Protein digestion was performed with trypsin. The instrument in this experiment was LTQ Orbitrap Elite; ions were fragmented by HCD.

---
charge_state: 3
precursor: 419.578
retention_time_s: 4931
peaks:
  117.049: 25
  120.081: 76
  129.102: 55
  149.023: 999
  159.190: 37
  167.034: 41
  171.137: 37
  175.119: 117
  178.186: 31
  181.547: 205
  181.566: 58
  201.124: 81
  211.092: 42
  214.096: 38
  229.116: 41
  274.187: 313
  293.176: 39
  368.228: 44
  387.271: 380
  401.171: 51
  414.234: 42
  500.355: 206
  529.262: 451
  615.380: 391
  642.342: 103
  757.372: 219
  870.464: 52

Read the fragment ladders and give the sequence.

Neutral precursor mass: 1255.712 Da, from m/z 419.578 at charge 3+.

With water plus a proton (19.018) as the starting point, the y ladder from the C-terminus reads:
y1 175.119: +156.101 = R
y2 274.187: +99.068 = V
y3 387.271: +113.084 = L/I
y4 500.355: +113.084 = L/I
y5 615.380: +115.025 = D
What is left from the last y ion to MH+: 641.34 = a gap, left open

Reading the b ions from the N-terminus, with a proton (1.007) as the start:
b? 414.234: +413.227 = a gap, left open
b? 529.262: +115.028 = D
b? 642.342: +113.080 = L/I
b? 757.372: +115.030 = D
b? 870.464: +113.092 = L/I
What remains between the final b ion and the whole peptide (MH+, less water)? 368.24 = a gap, left open

These steps get as far as [gap 413.227]DLDLLVR, leaving the gaps open. L stands for leucine or isoleucine, which have the same mass.

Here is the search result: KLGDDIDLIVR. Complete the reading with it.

KLGD accounts for the 413.227 gap (calc. 413.227).
Peptide mass: 1255.714 Da (calculated).

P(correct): 99%
What each peak is: 529.262 (b_5+) | 615.380 (y_5+) | 387.271 (y_3+) | 274.187 (y_2+) | 757.372 (b_7+) | 500.355 (y_4+) | 175.119 (y_1+) | 642.342 (b_6+) | 201.124 (int DI-CO) | 870.464 (b_8+) | 414.234 (b_4+) | 229.116 (int DI)